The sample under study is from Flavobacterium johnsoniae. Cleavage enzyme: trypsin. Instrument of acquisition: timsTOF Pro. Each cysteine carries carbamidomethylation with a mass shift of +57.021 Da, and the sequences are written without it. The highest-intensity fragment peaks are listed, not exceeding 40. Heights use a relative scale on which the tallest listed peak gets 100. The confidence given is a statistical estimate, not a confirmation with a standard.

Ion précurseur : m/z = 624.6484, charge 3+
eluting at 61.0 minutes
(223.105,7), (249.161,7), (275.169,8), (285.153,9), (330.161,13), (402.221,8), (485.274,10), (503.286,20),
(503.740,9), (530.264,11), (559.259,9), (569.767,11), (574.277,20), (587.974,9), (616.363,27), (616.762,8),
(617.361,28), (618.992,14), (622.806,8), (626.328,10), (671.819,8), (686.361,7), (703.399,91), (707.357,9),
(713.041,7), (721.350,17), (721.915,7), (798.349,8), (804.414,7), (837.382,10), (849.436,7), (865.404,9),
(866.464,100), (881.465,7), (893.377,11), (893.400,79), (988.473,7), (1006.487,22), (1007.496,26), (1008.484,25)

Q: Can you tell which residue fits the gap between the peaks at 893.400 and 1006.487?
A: A gap of 113.087 fits leucine or isoleucine (L/I), residue mass 113.084.

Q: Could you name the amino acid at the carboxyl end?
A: K (lysine).

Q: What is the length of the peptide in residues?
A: The peptide has 17 residues.

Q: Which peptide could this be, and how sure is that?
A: KGATTDFDGLYSIEVQK, probability 99%

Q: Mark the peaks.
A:
- 866.46: y7
- 703.40: y6
- 893.40: b9
- 616.36: y5
- 1007.50: b10 isotope
- 1006.49: b10
- 574.28: b6
- 503.29: y4
- 721.35: b7
- 485.27: y4-H2O
- 707.36: y12++
- 503.74: b10++
- 865.40: a9
- 275.17: y2
- 686.36: y6-NH3
- 988.47: b10-H2O
- 849.44: y7-NH3

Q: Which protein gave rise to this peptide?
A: SusC/RagA family TonB-linked outer membrane protein (BKM63_21970, A0A1J7BLH6), residues 48 to 64; it is shared, with other genes numbering 1.

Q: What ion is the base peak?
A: You are looking at y7 at m/z 866.464, which corresponds to the last 7 residues (YSIEVQK), charge 1+.

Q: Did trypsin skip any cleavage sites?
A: The sequence shows 1: after K1.

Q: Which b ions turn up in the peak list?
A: b6, b7, b9 and b10.